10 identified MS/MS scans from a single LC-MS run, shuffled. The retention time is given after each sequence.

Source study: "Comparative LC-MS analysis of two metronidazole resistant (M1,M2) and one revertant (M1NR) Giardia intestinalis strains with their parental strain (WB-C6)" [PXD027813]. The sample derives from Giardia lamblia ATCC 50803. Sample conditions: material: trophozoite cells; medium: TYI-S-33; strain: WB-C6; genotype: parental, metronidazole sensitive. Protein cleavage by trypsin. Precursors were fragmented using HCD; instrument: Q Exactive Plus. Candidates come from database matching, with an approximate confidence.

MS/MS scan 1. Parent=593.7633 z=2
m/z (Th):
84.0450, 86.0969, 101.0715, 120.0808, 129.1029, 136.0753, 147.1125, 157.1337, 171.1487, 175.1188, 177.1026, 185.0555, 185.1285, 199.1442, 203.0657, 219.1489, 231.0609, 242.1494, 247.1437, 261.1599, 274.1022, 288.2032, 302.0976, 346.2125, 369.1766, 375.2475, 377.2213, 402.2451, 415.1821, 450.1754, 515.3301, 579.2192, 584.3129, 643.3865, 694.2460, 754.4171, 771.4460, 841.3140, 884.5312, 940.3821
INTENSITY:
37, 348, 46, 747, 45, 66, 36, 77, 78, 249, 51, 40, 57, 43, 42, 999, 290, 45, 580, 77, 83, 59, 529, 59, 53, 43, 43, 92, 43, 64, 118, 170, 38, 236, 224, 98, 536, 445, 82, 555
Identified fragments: 175.1188 -> y1 +R; 450.1754 -> y3 +C[+57.0215]D; 579.2192 -> y4 +E; 694.2460 -> y5 +D; 841.3140 -> y6 +F; 940.3821 -> y7 +V; 247.1437 -> b2 +FV; 346.2125 -> b3 +V; 219.1489 -> a2; 171.1487 -> int(VV-CO); 199.1442 -> int(VV); 84.0450 -> imm E-H2O; 120.0808 -> imm F
Interpretation: FVVFDEC[+57.0215]DR
Confidence: high
Next best: none in contention
Elution time: 61.3 minutes

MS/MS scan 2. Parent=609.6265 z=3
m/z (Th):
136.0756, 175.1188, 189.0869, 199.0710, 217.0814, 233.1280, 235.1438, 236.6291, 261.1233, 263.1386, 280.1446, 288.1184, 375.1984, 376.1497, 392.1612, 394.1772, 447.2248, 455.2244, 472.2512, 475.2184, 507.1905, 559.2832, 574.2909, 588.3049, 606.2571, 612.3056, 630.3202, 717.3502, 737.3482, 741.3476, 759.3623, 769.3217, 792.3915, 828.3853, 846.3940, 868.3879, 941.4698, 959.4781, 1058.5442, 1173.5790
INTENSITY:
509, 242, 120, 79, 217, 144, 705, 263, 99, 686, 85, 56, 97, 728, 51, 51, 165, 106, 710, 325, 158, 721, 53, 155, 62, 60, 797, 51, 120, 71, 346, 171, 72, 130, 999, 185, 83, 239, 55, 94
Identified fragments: 175.1188 -> y1 +R; 375.1984 -> y3 +AE; 472.2512 -> y4 +P; 236.6291 -> y4++; 559.2832 -> y5 +S; 280.1446 -> y5++; 630.3202 -> y6 +A; 759.3623 -> y7 +E; 846.3940 -> y8 +S; 959.4781 -> y9 +L; 1058.5442 -> y10 +V; 1173.5790 -> y11 +D; 717.3502 -> y13++ +PY; 263.1386 -> b2 +VY; 394.1772 -> b3 +M; 769.3217 -> b6 +PYD; 868.3879 -> b7 +V; 455.2244 -> y4-NH3; 612.3056 -> y6-H2O; 741.3476 -> y7-H2O; 828.3853 -> y8-H2O; 941.4698 -> y9-H2O; 235.1438 -> a2; 189.0869 -> int(SE-CO); 199.0710 -> int(SE-H2O); 217.0814 -> int(SE); 233.1280 -> int(PY-CO); 261.1233 -> int(PY); 288.1184 -> int(SEA); 376.1497 -> int(PYD); 392.1612 -> int(YMP); 475.2184 -> int(PYDV); 507.1905 -> int(MPYD); 588.3049 -> int(PYDVL); 136.0756 -> imm Y
Interpretation: VYMPYDVLSEASPAER
Confidence: high
Next best: none in contention
Elution time: 85.4 minutes

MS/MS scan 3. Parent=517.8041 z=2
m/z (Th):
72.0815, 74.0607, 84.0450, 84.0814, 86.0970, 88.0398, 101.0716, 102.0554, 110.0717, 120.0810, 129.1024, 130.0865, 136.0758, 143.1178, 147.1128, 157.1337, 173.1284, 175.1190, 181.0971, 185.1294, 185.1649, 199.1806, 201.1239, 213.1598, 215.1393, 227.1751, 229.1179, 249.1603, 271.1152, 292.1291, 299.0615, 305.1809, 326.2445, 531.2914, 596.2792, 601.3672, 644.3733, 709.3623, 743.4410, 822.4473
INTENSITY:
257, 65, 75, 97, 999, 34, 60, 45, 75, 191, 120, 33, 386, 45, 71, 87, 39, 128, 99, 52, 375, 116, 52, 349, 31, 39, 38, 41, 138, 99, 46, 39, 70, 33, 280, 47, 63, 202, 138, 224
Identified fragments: 175.1190 -> y1 +R; 596.2792 -> y5; 709.3623 -> y6 +I; 822.4473 -> y7 +I; 213.1598 -> b2 +IV; 326.2445 -> b3 +I; 185.1649 -> a2; 199.1806 -> int(II-CO); 227.1751 -> int(II); 72.0815 -> imm V; 86.0970 -> imm L/I; 136.0758 -> imm Y
Interpretation: IVIIGSYNR
Confidence: fairly high
Next best: none in contention
Elution time: 53.4 minutes

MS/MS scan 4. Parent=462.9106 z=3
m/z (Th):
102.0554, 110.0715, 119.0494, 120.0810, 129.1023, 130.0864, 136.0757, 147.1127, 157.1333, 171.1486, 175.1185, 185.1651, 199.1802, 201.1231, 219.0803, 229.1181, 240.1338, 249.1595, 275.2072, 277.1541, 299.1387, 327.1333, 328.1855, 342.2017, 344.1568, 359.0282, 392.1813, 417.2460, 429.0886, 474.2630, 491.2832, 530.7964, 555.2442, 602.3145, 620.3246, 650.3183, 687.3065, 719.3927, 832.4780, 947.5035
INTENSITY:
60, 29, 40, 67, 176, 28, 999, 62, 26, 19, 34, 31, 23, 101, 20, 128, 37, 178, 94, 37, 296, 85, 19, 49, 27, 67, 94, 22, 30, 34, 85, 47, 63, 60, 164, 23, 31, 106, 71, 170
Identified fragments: 147.1127 -> y1 +K; 275.2072 -> y2 +K; 491.2832 -> y4 +SE; 620.3246 -> y5 +E; 719.3927 -> y6 +V; 832.4780 -> y7 +L; 947.5035 -> y8 +D; 530.7964 -> y9++ +I; 327.1333 -> b2 +YY; 555.2442 -> b4 +ID; 129.1023 -> y1-H2O; 130.0864 -> y1-NH3; 602.3145 -> y5-H2O; 650.3183 -> b5-H2O; 299.1387 -> a2; 201.1231 -> int(ID-CO); 229.1181 -> int(ID); 249.1595 -> int(YI-CO); 277.1541 -> int(YI); 328.1855 -> int(DLV); 342.2017 -> int(IDL); 392.1813 -> int(YID); 102.0554 -> imm E; 136.0757 -> imm Y
Interpretation: YYIDLVESEKK
Confidence: high
Next best: none in contention
Elution time: 55.0 minutes

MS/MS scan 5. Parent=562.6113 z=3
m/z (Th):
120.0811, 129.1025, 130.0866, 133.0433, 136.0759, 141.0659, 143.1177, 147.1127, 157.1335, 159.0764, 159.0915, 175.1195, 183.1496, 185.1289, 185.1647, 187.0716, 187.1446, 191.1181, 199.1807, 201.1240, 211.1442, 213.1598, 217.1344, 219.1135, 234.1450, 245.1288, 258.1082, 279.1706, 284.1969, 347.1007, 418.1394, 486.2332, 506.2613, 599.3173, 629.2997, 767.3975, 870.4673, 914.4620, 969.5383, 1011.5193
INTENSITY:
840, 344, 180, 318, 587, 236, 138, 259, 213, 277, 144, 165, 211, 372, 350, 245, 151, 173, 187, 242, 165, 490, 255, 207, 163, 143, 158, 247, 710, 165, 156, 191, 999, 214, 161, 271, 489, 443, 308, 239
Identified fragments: 147.1127 -> y1 +K; 234.1450 -> y2 +S; 486.2332 -> y4 +HD; 599.3173 -> y5 +L; 870.4673 -> y8 +SAI; 969.5383 -> y9 +V; 187.0716 -> b2 +AD; 347.1007 -> b3 +C[+57.0215]; 129.1025 -> y1-H2O; 130.0866 -> y1-NH3; 159.0764 -> a2; 258.1082 -> int(GEA); 284.1969 -> int(AIV); 418.1394 -> int(C[+57.0215]GEA); 133.0433 -> imm C(cam)
Interpretation: ADC[+57.0215]GEAIVSAILHDSK
Confidence: high
Next best: none in contention
Elution time: 86.2 minutes

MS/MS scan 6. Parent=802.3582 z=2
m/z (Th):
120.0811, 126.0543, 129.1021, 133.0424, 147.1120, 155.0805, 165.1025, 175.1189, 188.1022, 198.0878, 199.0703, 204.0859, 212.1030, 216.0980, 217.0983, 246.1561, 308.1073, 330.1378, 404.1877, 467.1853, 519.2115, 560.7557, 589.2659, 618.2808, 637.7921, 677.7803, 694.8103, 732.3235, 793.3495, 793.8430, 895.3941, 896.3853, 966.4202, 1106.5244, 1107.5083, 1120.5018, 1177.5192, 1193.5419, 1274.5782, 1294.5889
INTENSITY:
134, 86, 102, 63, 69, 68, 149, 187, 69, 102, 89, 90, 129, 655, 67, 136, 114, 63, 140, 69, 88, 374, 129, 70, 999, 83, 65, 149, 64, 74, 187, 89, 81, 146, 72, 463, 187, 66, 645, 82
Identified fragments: 175.1189 -> y1 +R; 404.1877 -> y3 +ND; 519.2115 -> y4 +D; 618.2808 -> y5 +V; 732.3235 -> y6 +N; 895.3941 -> y7 +Y; 966.4202 -> y8 +A; 1120.5018 -> y10 +PG; 560.7557 -> y10++; 1177.5192 -> y11 +G; 589.2659 -> y11++; 1274.5782 -> y12 +P; 637.7921 -> y12++; 694.8103 -> y13++ +N; 216.0980 -> b2 +NT; 330.1378 -> b3 +N; 198.0878 -> b2-H2O; 199.0703 -> b2-NH3; 467.1853 -> b5-NH3; 188.1022 -> a2; 793.3495 -> prec-H2O++; 793.8430 -> prec-NH3++; 155.0805 -> int(PG); 212.1030 -> int(NP)
Interpretation: NTNPGPGAYNVDNDR
Confidence: high
Next best: none in contention
Elution time: 35.5 minutes

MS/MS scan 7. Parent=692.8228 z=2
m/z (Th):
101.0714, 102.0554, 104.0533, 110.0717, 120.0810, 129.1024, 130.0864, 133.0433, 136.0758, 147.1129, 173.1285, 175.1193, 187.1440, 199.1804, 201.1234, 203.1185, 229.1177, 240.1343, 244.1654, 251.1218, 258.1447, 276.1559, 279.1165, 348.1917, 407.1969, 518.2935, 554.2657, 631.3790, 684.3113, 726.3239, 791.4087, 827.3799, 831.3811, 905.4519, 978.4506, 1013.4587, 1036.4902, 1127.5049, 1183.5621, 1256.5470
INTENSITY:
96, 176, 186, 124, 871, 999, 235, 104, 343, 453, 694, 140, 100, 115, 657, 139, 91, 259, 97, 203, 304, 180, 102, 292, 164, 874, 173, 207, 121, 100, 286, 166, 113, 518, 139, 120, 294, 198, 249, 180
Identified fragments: 147.1129 -> y1 +K; 276.1559 -> y2 +E; 407.1969 -> y3 +M; 554.2657 -> y4 +F; 827.3799 -> y6 +C[+57.0215]L; 1013.4587 -> y7 +W; 1127.5049 -> y8 +N; 1256.5470 -> y9 +E; 258.1447 -> b2 +KE; 831.3811 -> b6; 978.4506 -> b7 +F; 129.1024 -> y1-H2O; 130.0864 -> y1-NH3; 240.1343 -> b2-H2O; 684.3113 -> prec-NH3++; 102.0554 -> imm E; 104.0533 -> imm M; 120.0810 -> imm F; 133.0433 -> imm C(cam)
Interpretation: KENWC[+57.0215]LFMEK
Confidence: high
Next best: none in contention
Elution time: 64.8 minutes

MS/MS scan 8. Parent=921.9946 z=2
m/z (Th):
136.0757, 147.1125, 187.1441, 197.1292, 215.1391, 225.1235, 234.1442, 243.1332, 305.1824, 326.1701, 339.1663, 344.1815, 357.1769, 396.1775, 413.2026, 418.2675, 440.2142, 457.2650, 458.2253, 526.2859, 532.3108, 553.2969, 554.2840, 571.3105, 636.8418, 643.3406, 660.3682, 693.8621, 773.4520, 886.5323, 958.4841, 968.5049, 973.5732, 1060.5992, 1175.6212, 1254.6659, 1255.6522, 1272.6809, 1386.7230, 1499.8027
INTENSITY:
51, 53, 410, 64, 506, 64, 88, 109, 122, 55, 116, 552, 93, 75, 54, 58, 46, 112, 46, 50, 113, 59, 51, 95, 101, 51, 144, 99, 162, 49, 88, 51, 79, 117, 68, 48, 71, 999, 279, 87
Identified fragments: 147.1125 -> y1 +K; 234.1442 -> y2 +S; 305.1824 -> y3 +A; 418.2675 -> y4 +L; 532.3108 -> y5 +N; 660.3682 -> y6 +Q; 773.4520 -> y7 +I; 886.5323 -> y8 +I; 973.5732 -> y9 +S; 1060.5992 -> y10 +S; 1175.6212 -> y11 +D; 1272.6809 -> y12 +P; 636.8418 -> y12++; 1386.7230 -> y13 +N; 693.8621 -> y13++; 1499.8027 -> y14 +L; 215.1391 -> b2 +TL; 344.1815 -> b3 +E; 457.2650 -> b4 +L; 571.3105 -> b5 +N; 643.3406 -> y6-NH3; 1254.6659 -> y12-H2O; 1255.6522 -> y12-NH3; 197.1292 -> b2-H2O; 326.1701 -> b3-H2O; 553.2969 -> b5-H2O; 554.2840 -> b5-NH3; 187.1441 -> a2; 225.1235 -> int(LE-H2O); 243.1332 -> int(LE); 339.1663 -> int(ELN-H2O); 357.1769 -> int(ELN); 440.2142 -> int(LNPD)
Interpretation: TLELNPDSSIIQNLASK
Confidence: high
Next best: none in contention
Elution time: 88.8 minutes

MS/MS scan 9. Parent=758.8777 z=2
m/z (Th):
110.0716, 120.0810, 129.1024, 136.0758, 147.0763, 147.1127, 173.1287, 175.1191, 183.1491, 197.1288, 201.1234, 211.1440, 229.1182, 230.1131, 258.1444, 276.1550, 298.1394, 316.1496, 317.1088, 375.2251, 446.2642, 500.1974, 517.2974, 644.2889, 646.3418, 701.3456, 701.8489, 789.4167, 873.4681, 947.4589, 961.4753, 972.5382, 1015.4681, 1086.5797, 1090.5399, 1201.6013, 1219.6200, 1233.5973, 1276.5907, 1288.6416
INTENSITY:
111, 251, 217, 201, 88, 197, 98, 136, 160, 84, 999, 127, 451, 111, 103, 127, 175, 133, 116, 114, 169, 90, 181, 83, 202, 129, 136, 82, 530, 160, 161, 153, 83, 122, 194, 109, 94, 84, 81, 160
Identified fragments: 147.1127 -> y1 +K; 276.1550 -> y2 +E; 375.2251 -> y3 +V; 446.2642 -> y4 +A; 517.2974 -> y5 +A; 646.3418 -> y6 +E; 873.4681 -> y8 +NL; 972.5382 -> y9 +V; 1086.5797 -> y10 +N; 1201.6013 -> y11 +D; 1288.6416 -> y12 +S; 229.1182 -> b2 +DL; 316.1496 -> b3 +S; 644.2889 -> b6 +DNV; 129.1024 -> y1-H2O; 258.1444 -> y2-H2O; 298.1394 -> b3-H2O; 201.1234 -> a2; 317.1088 -> int(SDN)
Interpretation: DLSDNVNLEAAVEK
Confidence: high
Next best: none in contention
Elution time: 70.4 minutes

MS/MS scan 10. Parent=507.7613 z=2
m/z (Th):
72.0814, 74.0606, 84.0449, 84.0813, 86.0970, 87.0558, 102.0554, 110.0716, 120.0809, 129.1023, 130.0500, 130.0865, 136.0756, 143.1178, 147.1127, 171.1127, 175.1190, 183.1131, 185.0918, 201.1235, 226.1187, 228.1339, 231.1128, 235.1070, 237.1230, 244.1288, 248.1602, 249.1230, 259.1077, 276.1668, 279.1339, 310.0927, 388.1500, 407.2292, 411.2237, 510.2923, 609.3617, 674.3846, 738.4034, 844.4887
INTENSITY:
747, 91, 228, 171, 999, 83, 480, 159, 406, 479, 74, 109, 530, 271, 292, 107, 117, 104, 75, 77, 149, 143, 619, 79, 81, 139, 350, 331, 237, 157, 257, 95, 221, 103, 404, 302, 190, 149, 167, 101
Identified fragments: 147.1127 -> y1 +K; 248.1602 -> y2 +T; 411.2237 -> y3 +Y; 510.2923 -> y4 +V; 609.3617 -> y5 +V; 738.4034 -> y6 +E; 129.1023 -> y1-H2O; 130.0865 -> y1-NH3; 259.1077 -> b2-H2O; 388.1500 -> b3-H2O; 102.0554 -> a1; 249.1230 -> a2; 72.0814 -> imm V; 74.0606 -> imm T; 84.0449 -> imm E-H2O; 84.0813 -> imm K-NH3; 120.0809 -> imm F; 136.0756 -> imm Y
Interpretation: EFEVVYTK
Confidence: high
Next best: none in contention
Elution time: 50.0 minutes